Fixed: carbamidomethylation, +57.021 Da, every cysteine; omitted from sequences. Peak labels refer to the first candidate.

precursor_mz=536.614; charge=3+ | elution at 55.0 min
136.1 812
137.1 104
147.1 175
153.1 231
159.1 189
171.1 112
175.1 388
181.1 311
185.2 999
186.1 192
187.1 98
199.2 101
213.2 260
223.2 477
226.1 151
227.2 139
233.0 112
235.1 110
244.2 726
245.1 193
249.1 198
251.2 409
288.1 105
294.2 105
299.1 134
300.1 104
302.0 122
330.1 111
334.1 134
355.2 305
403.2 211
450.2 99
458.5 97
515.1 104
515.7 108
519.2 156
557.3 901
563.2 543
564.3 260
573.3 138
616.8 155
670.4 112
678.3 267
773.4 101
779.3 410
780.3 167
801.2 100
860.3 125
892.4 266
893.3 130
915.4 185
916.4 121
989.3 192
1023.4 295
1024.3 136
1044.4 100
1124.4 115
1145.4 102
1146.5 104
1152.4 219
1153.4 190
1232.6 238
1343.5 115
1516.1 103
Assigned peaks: imm(Y) (136.1) | y1 (147.1) | a2 (185.2) | b2 (213.2) | y2-H2O (226.1) | y2 (244.2) | y3-H2O (355.2) | y8++ (458.5) | y10++ (573.3) | y11++ (616.8) | y8 (915.4) | y8 isotope (916.4) | y9 (1044.4) | y10 (1145.4) | y11 (1232.6)
Proposed peptide: LVYSTETGRIDEPK
Match confidence: 0.99
Could also be: none found
Molecular formula: C70H114N18O25; Bonds covered: 7 of 13; Taxon: Escherichia coli; Observed mass: 1606.820 Da; Order not shown by the fragments: L1-V2, T7-E12

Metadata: Sample from Escherichia coli. Sample conditions: material: cells. For digestion, trypsin was used. Spectrometer: Orbitrap Fusion Lumos. MS2 resolution: low (0.5 m/z tolerance).